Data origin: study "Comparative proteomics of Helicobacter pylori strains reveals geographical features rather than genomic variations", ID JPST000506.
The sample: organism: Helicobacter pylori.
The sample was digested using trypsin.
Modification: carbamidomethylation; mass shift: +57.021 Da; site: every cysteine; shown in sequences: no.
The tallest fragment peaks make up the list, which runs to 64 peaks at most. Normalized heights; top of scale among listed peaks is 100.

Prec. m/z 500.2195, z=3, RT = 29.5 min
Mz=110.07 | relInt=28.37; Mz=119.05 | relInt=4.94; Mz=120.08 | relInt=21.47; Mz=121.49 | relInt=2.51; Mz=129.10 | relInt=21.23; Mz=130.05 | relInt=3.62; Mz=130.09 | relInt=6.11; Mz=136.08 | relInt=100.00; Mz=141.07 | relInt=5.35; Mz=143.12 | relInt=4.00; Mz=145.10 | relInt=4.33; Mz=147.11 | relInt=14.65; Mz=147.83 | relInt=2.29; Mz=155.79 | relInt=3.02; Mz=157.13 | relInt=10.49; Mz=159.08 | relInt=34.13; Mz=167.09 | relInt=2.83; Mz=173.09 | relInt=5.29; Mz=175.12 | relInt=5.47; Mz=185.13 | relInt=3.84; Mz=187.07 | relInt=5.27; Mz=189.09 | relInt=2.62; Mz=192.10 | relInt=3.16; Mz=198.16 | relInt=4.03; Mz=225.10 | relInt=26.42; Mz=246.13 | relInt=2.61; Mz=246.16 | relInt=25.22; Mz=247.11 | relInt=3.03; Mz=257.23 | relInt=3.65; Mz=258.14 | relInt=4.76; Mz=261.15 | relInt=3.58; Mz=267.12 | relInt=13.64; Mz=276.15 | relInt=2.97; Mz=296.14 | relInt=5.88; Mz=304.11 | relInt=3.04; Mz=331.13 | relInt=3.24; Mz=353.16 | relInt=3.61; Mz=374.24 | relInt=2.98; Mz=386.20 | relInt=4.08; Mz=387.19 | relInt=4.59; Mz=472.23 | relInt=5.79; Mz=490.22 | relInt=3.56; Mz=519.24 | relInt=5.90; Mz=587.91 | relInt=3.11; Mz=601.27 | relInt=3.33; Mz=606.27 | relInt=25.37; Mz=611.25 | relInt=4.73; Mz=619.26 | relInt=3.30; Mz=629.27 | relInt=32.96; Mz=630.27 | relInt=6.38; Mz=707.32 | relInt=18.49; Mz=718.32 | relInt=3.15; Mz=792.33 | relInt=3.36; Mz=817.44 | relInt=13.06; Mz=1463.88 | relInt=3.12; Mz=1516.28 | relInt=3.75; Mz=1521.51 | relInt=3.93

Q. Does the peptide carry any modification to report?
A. No modifications to list.

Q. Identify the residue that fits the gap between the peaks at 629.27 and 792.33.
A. The spacing comes out at 163.06. That corresponds to tyrosine (Y), residue mass 163.06.

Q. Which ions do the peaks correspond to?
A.
* 110.07 = immonium H
* 120.08 = immonium F
* 129.10 = y1-18
* 130.09 = y1-17
* 136.08 = immonium Y
* 147.11 = y1
* 189.09 = int(TS)
* 225.10 = b2
* 258.14 = y2-18
* 276.15 = y2
* 296.14 = b3
* 304.11 = int(TSD)
* 331.13 = int(SDQ)
* 353.16 = b4
* 386.20 = y3-18
* 387.19 = y3-17
* 519.24 = y4
* 606.27 = y5
* 611.25 = b6-18
* 629.27 = b6
* 707.32 = y6
* 792.33 = b7

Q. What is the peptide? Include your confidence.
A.
  SHAGFEYTSDQEK [almost certain, 99%]

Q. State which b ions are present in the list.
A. b2, b3, b4, b6 and b7.

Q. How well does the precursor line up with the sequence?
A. Referenced to the computed m/z of 500.2197, the error is -0.4 ppm.